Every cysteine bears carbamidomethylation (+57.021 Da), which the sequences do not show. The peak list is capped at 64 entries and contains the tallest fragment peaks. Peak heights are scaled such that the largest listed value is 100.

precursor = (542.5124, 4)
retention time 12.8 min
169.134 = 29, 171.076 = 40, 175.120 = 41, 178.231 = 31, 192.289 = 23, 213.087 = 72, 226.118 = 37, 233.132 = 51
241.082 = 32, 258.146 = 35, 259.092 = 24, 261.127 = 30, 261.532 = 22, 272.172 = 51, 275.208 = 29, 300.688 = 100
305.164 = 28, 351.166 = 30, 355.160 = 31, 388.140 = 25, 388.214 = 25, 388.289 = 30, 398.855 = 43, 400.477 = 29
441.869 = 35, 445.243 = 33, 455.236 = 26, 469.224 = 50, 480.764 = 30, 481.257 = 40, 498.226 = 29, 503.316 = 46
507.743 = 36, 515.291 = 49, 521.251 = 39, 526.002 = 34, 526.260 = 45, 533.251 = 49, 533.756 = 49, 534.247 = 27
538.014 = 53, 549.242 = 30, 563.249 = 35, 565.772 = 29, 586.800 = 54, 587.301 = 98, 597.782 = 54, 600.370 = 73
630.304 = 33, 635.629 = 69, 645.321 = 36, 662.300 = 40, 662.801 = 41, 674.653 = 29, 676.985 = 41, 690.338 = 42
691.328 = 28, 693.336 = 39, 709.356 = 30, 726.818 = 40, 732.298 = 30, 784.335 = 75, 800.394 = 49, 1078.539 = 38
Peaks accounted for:
ion	m/z
y2	275.21
y3	388.29
y4	503.32
y5	600.37
y5(2+)	300.69
b5(2+)	351.17
b6	800.39
b7(2+)	469.22
b8(2+)	533.25
b9(2+)	597.78
b9(3+)	398.86
b10(2+)	662.30
b10(3+)	441.87
b11(2+)	726.82
b12(2+)	784.34
precursor-H2O(4+)	538.01
b8(2+) iso1	533.76
b10(2+) iso1	662.80
Interpretation: M[Oxidation]RPYHVHQEEEDPDIKK - 99%
Monoisotopic mass: 2166.0164 Da | Error: +1.9 ppm | Cleavages seen: 11 of 16 | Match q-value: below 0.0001 | Source protein: Ras-specific guanine nucleotide-releasing factor 2 (Rasgrf2, P70392) | Residues: 192-208 | Measured neutral mass: 2166.020 Da

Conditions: Taxon: Mus musculus. Conditions of this sample: strain: C57; material: sensorimotor cortex homogenate; treatment: alpha-synuclein preformed fibrils; time: 3 months post-injection; extract: phosphopeptide enrichment (PolyMAC). Peptides were produced with trypsin as the protease. Tandem mass spectra were obtained on Orbitrap Fusion Lumos by means of HCD fragmentation.